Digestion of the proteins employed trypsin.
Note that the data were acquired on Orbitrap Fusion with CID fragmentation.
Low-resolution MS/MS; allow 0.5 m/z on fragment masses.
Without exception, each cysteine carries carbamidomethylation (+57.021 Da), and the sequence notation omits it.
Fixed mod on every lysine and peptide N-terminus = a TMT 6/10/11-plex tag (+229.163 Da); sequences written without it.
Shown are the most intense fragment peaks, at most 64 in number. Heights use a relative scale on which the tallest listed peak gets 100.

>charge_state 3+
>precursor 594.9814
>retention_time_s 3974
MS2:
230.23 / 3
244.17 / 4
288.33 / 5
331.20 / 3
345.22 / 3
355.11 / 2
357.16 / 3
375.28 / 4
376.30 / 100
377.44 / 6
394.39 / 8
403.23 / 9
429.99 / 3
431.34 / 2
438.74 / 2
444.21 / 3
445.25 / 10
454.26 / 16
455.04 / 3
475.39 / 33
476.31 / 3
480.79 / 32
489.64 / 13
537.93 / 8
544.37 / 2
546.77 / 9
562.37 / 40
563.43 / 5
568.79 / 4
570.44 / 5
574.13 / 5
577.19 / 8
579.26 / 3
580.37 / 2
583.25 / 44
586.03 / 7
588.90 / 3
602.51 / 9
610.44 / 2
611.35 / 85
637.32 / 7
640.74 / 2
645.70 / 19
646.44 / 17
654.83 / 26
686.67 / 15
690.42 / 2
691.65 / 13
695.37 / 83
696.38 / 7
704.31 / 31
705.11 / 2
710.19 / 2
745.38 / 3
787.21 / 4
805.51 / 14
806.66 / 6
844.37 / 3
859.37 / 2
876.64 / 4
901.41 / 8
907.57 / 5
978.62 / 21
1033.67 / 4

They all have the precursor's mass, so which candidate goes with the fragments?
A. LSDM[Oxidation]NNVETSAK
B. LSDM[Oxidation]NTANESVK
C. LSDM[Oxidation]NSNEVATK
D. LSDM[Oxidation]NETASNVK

The answer is B. Matched fragment ions of the b and y series: 5 for A, 13 for B, 5 for C and 7 for D.

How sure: 0.99
Annotated peaks: 376.30 (y1), 377.44 (y1 iso1), 403.23 (y5(2+)), 445.25 (b6-H2O(2+)), 454.26 (b6(2+)), 475.39 (y2), 476.31 (y2 iso1), 489.64 (y7(2+) or b7(2+)), 544.37 (y3-H2O), 546.77 (b8(2+) or y8(2+)), 562.37 (y3), 563.43 (y3 iso1), 602.51 (b9-H2O(2+)), 611.35 (b9(2+)), 654.83 (b10(2+)), 691.65 (y4), 695.37 (b11-H2O(2+)), 704.31 (b11(2+)), 805.51 (y5), 806.66 (y5 iso1), 876.64 (y6), 907.57 (b6), 978.62 (b7)